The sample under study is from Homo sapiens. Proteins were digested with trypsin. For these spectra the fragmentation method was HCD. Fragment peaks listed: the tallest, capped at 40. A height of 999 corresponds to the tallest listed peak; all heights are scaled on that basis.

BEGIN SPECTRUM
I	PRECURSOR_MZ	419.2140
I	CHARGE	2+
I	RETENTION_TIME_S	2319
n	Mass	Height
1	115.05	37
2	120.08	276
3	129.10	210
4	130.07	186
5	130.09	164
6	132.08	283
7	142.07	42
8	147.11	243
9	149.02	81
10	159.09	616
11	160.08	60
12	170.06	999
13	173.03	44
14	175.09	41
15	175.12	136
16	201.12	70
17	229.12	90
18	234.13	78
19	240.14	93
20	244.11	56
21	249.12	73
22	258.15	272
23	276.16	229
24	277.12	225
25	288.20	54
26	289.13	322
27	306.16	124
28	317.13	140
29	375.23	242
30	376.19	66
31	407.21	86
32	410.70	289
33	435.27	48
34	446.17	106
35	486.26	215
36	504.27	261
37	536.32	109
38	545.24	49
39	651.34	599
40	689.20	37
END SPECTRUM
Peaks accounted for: {"159.09": "W immonium", "651.34": "y5", "410.70": "p-NH3^2+", "120.08": "F immonium", "258.15": "y2-H2O", "504.27": "y4", "147.11": "y1", "375.23": "y3", "276.16": "y2", "277.12": "internal-FE", "486.26": "y4-H2O", "129.10": "y1-H2O", "130.09": "y1-NH3", "306.16": "a2", "229.12": "internal-EV", "249.12": "internal-FE-CO", "201.12": "internal-EV-CO", "376.19": "internal-FEV"}
Plausible peptides:
1) WFEVEK - 0.99
Modifications: none; Elemental formula: C41H56N8O11; Theoretical neutral mass: 836.4069 Da; Error: +7.9 ppm; Matched intensity: 58%; Species: Homo sapiens; Neutral mass: 836.413 Da; Order not shown by the fragments: none